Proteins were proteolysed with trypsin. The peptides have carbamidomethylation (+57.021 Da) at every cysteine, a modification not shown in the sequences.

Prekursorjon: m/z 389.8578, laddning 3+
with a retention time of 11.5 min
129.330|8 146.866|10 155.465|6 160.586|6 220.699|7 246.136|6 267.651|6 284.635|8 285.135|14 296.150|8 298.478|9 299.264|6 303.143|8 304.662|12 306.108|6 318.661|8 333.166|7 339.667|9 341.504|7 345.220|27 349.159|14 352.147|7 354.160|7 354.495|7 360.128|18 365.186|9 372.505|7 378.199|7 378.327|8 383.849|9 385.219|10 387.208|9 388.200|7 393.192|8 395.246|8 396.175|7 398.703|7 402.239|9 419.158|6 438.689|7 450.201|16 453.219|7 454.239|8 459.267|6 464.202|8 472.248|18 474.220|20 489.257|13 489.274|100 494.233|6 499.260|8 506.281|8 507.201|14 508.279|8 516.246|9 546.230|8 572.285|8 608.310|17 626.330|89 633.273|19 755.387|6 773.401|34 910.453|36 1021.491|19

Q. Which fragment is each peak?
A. 304.66 -> y5-18(2+); 378.20 -> y6-18(2+); 383.85 -> parent-18(3+); 385.22 -> y3-17; 387.21 -> y6(2+); 402.24 -> y3; 438.69 -> b7-18(2+); 472.25 -> y4-17; 489.27 -> y4; 608.31 -> y5-18; 626.33 -> y5; 755.39 -> y6-18; 773.40 -> y6; 910.45 -> y7; 1021.49 -> y8-17

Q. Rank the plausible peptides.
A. EQHFHSQVR
Reliability: 99%